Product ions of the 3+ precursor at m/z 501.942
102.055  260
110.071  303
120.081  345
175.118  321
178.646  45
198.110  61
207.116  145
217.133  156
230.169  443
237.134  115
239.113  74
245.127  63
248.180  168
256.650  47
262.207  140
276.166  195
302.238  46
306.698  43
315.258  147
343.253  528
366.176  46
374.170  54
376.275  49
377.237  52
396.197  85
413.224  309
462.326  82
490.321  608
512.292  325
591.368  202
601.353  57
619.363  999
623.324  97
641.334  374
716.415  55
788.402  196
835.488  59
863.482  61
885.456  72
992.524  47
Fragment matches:
- y1, 175.118
- y2, 276.166
- y3, 413.224
- y3++, 207.116
- y4, 512.292
- y4++, 256.650
- y5, 641.334
- y6, 788.402
- y7, 885.456
- b1, 343.253
- b2, 490.321
- b3, 619.363
- b4, 716.415
- b5, 863.482
- b6, 992.524
- y3-NH3, 396.197
- y3-H2O++, 198.110
- y5-H2O, 623.324
- b3-H2O, 601.353
- a1, 315.258
- a2, 462.326
- a3, 591.368
- a5, 835.488
- int PF-CO, 217.133
- int VH, 237.134
- int HT, 239.113
- int PF, 245.127
- int EVH, 366.176
- int FEP, 374.170
- Imm-E, 102.055
- Imm-H, 110.071
- Imm-F, 120.081
- intact tag, 230.169
First choice: (tmt)-LFEPFEVHTR
Probability correct: 99%
Also possible: none
PTMs: a TMT 6/10/11-plex tag on the N-terminus
Formula: C68[13C]4H107N16[15N]O18
Monoisotopic mass: 1502.8085 Da
Matched intensity: 93%
Cleavages seen: 9 of 9
Neutral mass: 1502.804 Da
Stretches of unproven order: none

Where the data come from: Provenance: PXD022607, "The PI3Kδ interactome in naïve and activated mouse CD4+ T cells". The sample derives from Mus musculus. Proteins were subjected to digestion with trypsin. Precursors were fragmented using HCD; instrument: Q Exactive Plus.